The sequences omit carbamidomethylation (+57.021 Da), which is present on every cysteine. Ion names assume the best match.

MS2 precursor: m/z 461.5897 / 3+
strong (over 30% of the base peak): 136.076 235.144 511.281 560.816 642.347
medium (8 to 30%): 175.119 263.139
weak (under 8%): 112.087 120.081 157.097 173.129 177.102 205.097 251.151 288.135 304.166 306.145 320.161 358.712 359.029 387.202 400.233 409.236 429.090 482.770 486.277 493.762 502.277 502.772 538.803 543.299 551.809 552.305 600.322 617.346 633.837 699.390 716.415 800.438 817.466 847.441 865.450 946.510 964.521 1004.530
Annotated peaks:
175.119	y1 +R
617.346	y5
716.415	y6 +V
358.712	y6++
817.466	y7 +T
409.236	y7++
482.770	y8++ +F
511.281	y9++ +G
560.816	y10++ +V
642.347	y11++ +Y
263.139	b2 +VY
486.277	y4-NH3
600.322	y5-NH3
699.390	y6-NH3
800.438	y7-NH3
400.233	y7-H2O++
1004.530	y9-NH3
502.277	y9-H2O++
502.772	y9-NH3++
551.809	y10-H2O++
552.305	y10-NH3++
633.837	y11-NH3++
235.144	a2
157.097	internal VG
177.102	internal GF-CO
205.097	internal GF
288.135	internal GFT-H2O
304.166	internal VGF
306.145	internal GFT
320.161	internal YVG
112.087	imm R-NH3
120.081	imm F
136.076	imm Y
Sequence: VYVGFTVNTARR (confidence 0.99)
Mods: none
Chemical formula: C62H99N19O17
Monoisotopic mass: 1381.7466 Da
Precursor error: +0.5 ppm
Explained intensity: 95%
Bond coverage: 8 of 11
From protein: Structure-specific endonuclease subunit SLX1 (SLX1A, Q9BQ83)
Protein positions: 30-41
Organism: Homo sapiens
Precursor neutral mass: 1381.747 Da
Residues the ladder does not order: N8-R11

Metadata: The sample was taken from Homo sapiens. The sample was digested using trypsin. Fragmentation method: HCD.